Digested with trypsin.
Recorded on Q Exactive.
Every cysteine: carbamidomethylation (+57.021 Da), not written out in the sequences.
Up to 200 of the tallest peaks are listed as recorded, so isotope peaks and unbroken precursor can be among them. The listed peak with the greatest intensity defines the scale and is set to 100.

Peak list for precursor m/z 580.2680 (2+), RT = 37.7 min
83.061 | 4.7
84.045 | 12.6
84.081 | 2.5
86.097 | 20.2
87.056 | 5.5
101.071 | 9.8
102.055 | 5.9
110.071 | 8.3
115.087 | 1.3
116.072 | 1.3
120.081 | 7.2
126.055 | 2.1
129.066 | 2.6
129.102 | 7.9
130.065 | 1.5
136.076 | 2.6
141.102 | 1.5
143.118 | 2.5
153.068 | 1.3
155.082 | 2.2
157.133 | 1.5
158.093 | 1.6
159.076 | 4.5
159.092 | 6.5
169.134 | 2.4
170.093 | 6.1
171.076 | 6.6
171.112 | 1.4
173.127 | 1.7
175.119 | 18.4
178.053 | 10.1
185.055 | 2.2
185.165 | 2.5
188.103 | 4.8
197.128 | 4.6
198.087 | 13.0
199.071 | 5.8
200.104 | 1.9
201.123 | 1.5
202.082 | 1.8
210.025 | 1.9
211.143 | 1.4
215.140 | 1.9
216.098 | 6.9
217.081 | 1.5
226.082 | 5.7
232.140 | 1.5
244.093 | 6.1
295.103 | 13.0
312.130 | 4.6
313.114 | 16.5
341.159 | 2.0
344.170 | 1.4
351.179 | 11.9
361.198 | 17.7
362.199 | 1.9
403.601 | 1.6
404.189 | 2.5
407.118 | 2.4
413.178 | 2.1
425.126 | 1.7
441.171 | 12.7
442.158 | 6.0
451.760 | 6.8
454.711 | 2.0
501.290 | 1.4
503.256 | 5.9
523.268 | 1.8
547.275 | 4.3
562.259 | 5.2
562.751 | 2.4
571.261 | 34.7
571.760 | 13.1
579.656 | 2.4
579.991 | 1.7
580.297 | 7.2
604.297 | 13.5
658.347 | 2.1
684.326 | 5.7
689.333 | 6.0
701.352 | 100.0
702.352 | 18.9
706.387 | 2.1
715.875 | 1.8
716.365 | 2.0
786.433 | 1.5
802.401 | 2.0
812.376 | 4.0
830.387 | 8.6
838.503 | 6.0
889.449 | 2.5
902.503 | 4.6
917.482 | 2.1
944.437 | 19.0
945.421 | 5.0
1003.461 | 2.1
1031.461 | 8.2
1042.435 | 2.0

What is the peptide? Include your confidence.
QSNEPGWWR
Reliability: 99%
Competing matches: n/a

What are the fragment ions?
84.045 immonium E-H2O | 87.056 immonium N | 101.071 a1 | 102.055 immonium E | 155.082 internal PG | 158.093 y1-NH3 | 159.092 immonium W | 175.119 y1 | 188.103 a2 | 198.087 b2-H2O | 199.071 b2-NH3 | 202.082 internal SN | 216.098 b2 | 226.082 internal NE-H2O | 244.093 internal NE | 312.130 b3-H2O | 313.114 b3-NH3 | 341.159 internal PGW | 344.170 y2-NH3 | 351.179 y5^2 | 361.198 y2 | 362.199 y2 isotope | 441.171 b4-H2O | 442.158 b4-NH3 | 547.275 y3 | 571.261 p-H2O^2 | 571.760 p-H2O^2 isotope | 604.297 y4 | 684.326 y5-NH3 | 701.352 y5 | 702.352 y5 isotope | 812.376 y6-H2O | 830.387 y6 | 944.437 y7 | 1031.461 y8

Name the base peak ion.
m/z 701.352 is due to y5, that is, the last 5 residues (PGWWR), charge 1+.